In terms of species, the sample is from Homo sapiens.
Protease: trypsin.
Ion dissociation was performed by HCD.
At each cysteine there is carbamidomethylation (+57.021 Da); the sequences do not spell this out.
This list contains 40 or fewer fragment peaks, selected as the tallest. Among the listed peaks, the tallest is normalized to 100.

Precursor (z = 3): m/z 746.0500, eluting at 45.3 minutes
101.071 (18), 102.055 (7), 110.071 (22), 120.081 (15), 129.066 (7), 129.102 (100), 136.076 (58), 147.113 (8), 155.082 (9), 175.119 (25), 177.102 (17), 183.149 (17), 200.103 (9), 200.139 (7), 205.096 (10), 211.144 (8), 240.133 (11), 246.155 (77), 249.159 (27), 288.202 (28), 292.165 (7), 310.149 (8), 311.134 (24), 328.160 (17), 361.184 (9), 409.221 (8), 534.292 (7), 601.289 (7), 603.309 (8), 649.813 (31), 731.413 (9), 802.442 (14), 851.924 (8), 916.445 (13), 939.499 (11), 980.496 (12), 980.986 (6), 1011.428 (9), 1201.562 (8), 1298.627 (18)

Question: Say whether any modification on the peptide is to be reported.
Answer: Yes, the following: deamidation on N16.

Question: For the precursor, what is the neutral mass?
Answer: 2235.128 Da = 3 × (m/z − 1.00728).

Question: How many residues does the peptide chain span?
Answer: Residues: 18.

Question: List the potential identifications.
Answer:
1. LYKEELEQTYHAKLEN[+0.9840]AR [99%]

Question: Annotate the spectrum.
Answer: 246.155 = y2+ | 136.076 = Y immonium | 249.159 = a2+ | 175.119 = y1+ | 110.071 = H immonium | 101.071 = Q immonium | 802.442 = y7+ | 916.445 = y15++ | 980.496 = y16++ | 939.499 = y8+ | 361.184 = y3+ | 851.924 = y14++ | 603.309 = y5+ | 102.055 = E immonium | 534.292 = b4+ | 292.165 = int. YK | 200.139 = int. AK

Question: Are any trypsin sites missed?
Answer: Yes; the enzyme missed 2, after K3 and K13.

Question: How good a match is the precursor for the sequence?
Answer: The calculated value is m/z 746.0463, and the resulting error is +4.9 ppm.

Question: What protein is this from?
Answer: Lamin-B1 (LMNB1, P20700), residues 259 to 276.

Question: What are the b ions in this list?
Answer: b4.